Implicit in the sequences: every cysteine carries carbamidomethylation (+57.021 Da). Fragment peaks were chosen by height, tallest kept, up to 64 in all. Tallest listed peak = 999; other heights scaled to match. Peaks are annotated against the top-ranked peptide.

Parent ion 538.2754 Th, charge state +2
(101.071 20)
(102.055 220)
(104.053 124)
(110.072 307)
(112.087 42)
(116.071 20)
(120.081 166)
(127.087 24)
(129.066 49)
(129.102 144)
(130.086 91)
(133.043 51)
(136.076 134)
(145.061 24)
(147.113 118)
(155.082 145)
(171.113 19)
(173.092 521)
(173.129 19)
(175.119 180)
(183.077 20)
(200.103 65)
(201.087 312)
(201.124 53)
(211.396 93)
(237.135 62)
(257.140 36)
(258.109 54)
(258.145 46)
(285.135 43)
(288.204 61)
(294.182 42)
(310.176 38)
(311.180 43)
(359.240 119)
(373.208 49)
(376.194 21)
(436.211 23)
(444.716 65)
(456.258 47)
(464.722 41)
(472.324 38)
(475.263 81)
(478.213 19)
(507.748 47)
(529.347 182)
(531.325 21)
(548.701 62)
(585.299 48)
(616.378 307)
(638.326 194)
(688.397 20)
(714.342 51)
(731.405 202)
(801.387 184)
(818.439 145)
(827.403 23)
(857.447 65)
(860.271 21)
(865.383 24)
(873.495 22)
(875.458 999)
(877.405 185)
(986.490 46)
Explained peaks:
mz,ion
175.119,y1
288.204,y2
359.240,y3
472.324,y4
529.347,y5
616.378,y6
731.405,y7
818.439,y8
875.458,y9
201.087,b2
258.109,b3
857.447,y9-H2O
986.490,y10-H2O
183.077,b2-H2O
173.092,a2
145.061,int. GS
171.113,int. GL
258.145,int. SGL
102.055,immonium E
112.087,immonium R-NH3
Suggested sequence: AEGSDSGLALR
ID confidence: 0.99
Alternative assignments: none close
Theoretical neutral mass: 1074.5306 Da
Intensity explained: 53%
Cleavages seen: 9 of 10
Residues the ladder does not order: A1-E2

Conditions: Derived from Homo sapiens. The sample: material: stimulated saliva; extract: LysC and trypsin digest; method: nano-LC C18 reversed phase, Q Exactive HF, top12 DDA HCD. Fragmentation by HCD.